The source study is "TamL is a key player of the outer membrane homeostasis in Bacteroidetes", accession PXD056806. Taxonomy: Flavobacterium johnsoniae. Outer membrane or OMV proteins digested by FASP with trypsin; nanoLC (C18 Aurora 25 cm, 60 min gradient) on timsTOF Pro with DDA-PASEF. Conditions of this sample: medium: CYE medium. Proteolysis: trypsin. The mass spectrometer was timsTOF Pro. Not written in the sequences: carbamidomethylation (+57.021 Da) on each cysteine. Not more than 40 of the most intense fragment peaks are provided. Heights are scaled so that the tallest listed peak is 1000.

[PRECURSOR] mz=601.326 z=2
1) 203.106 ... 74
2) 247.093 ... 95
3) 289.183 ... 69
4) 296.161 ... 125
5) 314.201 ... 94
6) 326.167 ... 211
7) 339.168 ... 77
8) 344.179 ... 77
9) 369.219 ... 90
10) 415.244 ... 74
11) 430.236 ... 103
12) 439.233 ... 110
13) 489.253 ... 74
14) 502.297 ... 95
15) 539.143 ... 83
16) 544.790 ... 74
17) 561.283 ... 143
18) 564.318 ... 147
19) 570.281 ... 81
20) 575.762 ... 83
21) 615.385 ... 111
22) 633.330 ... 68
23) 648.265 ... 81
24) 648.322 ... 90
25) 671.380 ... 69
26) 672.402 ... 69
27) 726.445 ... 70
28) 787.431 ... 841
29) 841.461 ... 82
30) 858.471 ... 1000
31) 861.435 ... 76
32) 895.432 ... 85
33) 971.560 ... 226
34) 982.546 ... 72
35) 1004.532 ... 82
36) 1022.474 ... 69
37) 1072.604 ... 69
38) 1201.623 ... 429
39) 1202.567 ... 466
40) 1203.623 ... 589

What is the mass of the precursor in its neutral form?
Result 1200.637 Da; calc: (m/z − 1.00728) × 2.

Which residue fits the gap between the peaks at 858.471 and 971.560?
The distance between the peaks is 113.089, which fits the residue mass of leucine or isoleucine (L/I), 113.084.

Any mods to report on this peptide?
Yes, the peptide has deamidation on N5.

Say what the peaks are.
203.106: a2 | 289.183: y3 | 326.167: b3-H2O | 344.179: b3 | 502.297: y5 | 615.385: y6 | 672.402: y7 | 787.431: y8 | 858.471: y9 | 971.560: y10 | 1072.604: y11

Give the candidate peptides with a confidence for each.
ETIAN[+0.9840]GLNVAAK
Est. probability: 99%

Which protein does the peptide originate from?
Dihydroorotase (BKM63_13205, A0A1J7BS00), residues 73 to 84; the same sequence is also encoded elsewhere (other genes: 1).

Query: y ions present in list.
y3, y5, y6, y7, y8, y9, y10 and y11.

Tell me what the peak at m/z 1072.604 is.
The peak at m/z 1072.604 is the ion y11, which here means the last 11 residues (TIANGLNVAAK), charge 1+.